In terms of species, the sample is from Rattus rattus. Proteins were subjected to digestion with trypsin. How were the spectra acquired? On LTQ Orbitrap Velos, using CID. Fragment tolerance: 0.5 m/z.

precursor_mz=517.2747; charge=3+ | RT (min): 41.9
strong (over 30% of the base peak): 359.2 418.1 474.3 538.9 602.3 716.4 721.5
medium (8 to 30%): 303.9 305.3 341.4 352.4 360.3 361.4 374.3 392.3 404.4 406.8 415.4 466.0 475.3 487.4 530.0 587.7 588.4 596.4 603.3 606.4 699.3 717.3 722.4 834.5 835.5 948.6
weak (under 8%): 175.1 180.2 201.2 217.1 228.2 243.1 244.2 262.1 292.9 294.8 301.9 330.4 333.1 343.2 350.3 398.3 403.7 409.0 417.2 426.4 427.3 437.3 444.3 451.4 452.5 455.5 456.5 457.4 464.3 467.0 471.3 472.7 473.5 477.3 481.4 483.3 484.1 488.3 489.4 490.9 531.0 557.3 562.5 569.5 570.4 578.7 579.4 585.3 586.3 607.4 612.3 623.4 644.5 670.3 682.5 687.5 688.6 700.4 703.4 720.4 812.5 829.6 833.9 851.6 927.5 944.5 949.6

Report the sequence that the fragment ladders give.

The precursor has m/z 517.2747 and charge 3+, which gives a neutral mass of 1548.802 Da.

Starting from water plus a proton (19.018), the y series reads from the C-terminus:
y1 175.1: +156.1 = R
y2 262.1: +87.0 = S
y3 359.2: +97.1 = P
y4 474.3: +115.1 = D
y5 602.3: +128.0 = Q
y6 716.4: +114.1 = N
y8 944.5: +228.1 = a gap, perhaps D + L/I, or E + V, or M + P, or N + N
From the final y ion to the whole peptide (MH+): 605.3 = a gap, perhaps D + W, after taking off the terminal +304.21

b ions in order from the N-terminus, measured from a proton (1.007):
b1 392.3: +391.3 = S with the terminal +304.21
b3 606.4: +214.1 = a gap, perhaps D + V, or L/I + T
b4 721.5: +115.1 = D
b5 834.5: +113.0 = L/I
b6 948.6: +114.1 = N

Partial sequence: [+304.2054]-S[214.1]DLNQDPSR. Read L as L or I.

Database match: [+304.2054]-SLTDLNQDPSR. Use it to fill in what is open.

Gap 214.1 -> LT (214.132)
Peptide mass: 1548.805 Da (calculated).

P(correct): 99%
Peak labels: y3 at 359.2 | y4 at 474.3 | b4 at 721.5 | b7++ at 538.9 | y6 at 716.4 | y5 at 602.3 | b5++ at 418.1 | b5 at 834.5 | y6-NH3 at 699.3 | b3 at 606.4 | b4 13C at 722.4 | y4 13C at 475.3 | b2-H2O at 487.4 | b6-H2O++ at 466.0 | y6 13C at 717.3 | b8++ at 596.4 | b7-H2O++ at 530.0 | b1 at 392.3 | y5 13C at 603.3 | y7++ at 415.4 | b4++ at 361.4 | y3 13C at 360.3 | b5 13C at 835.5 | b6 at 948.6 | b3++ at 303.9 | y6-NH3 13C at 700.4 | b2-H2O 13C at 488.3 | b4-H2O at 703.4 | a2 at 477.3 | b6 13C at 949.6 | b3 13C at 607.4 | y1 at 175.1 | y2 at 262.1 | y8 at 944.5